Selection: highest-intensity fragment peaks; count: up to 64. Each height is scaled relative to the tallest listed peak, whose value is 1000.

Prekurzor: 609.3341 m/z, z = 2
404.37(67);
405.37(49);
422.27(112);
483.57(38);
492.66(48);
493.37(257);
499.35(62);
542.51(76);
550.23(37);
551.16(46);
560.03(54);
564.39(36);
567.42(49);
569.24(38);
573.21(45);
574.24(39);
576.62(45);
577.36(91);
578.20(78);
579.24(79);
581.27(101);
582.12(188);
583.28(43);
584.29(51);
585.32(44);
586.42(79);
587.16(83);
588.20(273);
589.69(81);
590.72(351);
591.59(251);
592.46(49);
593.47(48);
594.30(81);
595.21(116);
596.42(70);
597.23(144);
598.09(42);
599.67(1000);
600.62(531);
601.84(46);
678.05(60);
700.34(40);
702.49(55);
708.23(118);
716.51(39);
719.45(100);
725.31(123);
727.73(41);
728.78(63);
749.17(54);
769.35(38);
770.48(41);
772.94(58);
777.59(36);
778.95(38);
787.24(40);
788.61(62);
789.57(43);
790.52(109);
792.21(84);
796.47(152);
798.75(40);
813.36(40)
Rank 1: AENLALLAQM[Oxidation]K (0.95)
Calculated mass: 1216.6486 Da | Share of listed intensity explained: 13% | Cleavages seen: 4 of 10 | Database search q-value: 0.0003 | Residues the ladder does not order: A1-L4, Q9-K11
Fragment assignments:
422.27,y3
493.37,y4
499.35,b5
594.30,b6-18
719.45,y6
790.52,y7
796.47,b8

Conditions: Organisms in this study: Bathymodiolus thermophilus and Bathymodiolus azoricus. Recorded for this sample: material: gill tissue. The protease used was trypsin. The fragment scans are low resolution (about ±0.5 m/z).